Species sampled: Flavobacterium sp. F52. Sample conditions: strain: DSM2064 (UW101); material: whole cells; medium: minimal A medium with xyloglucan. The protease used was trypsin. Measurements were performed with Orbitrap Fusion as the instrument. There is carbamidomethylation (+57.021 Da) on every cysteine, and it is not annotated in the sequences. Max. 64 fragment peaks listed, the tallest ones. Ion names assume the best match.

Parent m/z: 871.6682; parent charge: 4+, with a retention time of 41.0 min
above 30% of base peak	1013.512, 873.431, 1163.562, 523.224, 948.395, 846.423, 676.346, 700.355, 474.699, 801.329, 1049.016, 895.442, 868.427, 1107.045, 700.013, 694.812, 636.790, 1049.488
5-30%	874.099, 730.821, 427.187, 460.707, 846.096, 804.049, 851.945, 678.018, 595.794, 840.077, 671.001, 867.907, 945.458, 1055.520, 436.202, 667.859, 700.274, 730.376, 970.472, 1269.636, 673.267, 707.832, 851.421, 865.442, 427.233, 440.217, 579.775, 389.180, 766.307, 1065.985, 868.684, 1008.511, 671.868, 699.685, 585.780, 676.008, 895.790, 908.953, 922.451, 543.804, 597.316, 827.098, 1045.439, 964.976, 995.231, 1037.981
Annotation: b7^2+ at 474.699, b8^2+ at 523.224, b9^2+ at 579.775, b10^2+ at 636.790, y17^3+ at 676.008, y18^3+ at 699.685, b6 at 801.329, y22^3+ at 846.096, y22^3+ M+1 at 846.423, y14^2+ at 851.421, b7 at 948.395, y16^2+ at 964.976, y17^2+ at 1013.512, b8 at 1045.439, y18^2+ at 1049.016, y20^2+ at 1163.562
First choice: NYHAEWFPINDAPNLIFDHNEMVDNAIKR
Conf.: 90%
Mods: none | Theoretical neutral mass: 3482.6466 Da | Mass error: -0.8 ppm | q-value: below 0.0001 | Precursor neutral mass: 3482.644 Da | Order not shown by the fragments: N1-W6, N14-L15, I16-R29